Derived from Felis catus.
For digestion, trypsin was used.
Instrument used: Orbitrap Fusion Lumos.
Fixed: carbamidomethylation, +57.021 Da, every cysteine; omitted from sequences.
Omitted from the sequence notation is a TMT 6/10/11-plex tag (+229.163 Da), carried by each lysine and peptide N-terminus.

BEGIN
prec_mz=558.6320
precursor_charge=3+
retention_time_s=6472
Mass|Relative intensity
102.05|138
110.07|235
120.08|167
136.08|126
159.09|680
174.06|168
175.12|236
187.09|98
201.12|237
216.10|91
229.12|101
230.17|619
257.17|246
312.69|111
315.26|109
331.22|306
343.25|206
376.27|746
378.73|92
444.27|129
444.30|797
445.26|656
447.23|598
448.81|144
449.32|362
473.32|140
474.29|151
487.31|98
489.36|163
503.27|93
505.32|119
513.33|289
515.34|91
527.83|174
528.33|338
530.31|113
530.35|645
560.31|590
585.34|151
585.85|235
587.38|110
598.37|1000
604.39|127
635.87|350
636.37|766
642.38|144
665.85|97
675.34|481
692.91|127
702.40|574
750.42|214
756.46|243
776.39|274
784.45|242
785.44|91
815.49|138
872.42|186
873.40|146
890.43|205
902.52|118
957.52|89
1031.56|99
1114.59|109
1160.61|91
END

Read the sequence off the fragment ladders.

The precursor sits at m/z 558.6320 with charge 3+, so the neutral mass is 1672.874 Da.

Stepping through the y ions from the C-terminus, beginning from water plus a proton (19.018):
y1 175.12: +156.10 = R
y? 447.23: +272.11 = a gap of unknown composition
y? 560.31: +113.08 = L/I
y? 675.34: +115.03 = D
y? 776.39: +101.05 = T
y? 890.43: +114.04 = N
Whole peptide (MH+) minus the last y ion: 783.45 = a gap of unknown composition

b ladder (N-terminus first), start = proton (1.007):
b1 331.22: +330.21 = T with the terminal +229.16
b2 444.30: +113.08 = L/I
b4 598.37: +154.07 = a gap, perhaps G + P
b5 784.45: +186.08 = W

Together the steps give TL[gap 154.07]WNTDL[gap 272.11]R, with each open stretch written as its mass. Read L as L or I.

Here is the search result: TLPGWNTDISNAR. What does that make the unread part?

- PG: calculated 154.074, observed 154.07
- SNA: calculated 272.112, observed 272.11
Its calculated mass is 1672.874 Da, and the precursor gives 1672.874.

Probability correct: 99%
Matched peaks:
Imm-W	159.09
y1	175.12
intact tag	230.17
b1	331.22
b2	444.30
y4	447.23
y5	560.31
b4	598.37
y6	675.34
a5	756.46
y7	776.39
b5	784.45
y8-H2O	872.42
y8-NH3	873.40
y8	890.43
Probably mixed in: MLLDLSEEHK (3+), giving y1 376.27, b2 474.29, y2 513.33, b3 587.38, y3 642.38, b4 702.40, b5 815.49, b6 902.52, b7 1031.56, b8 1160.61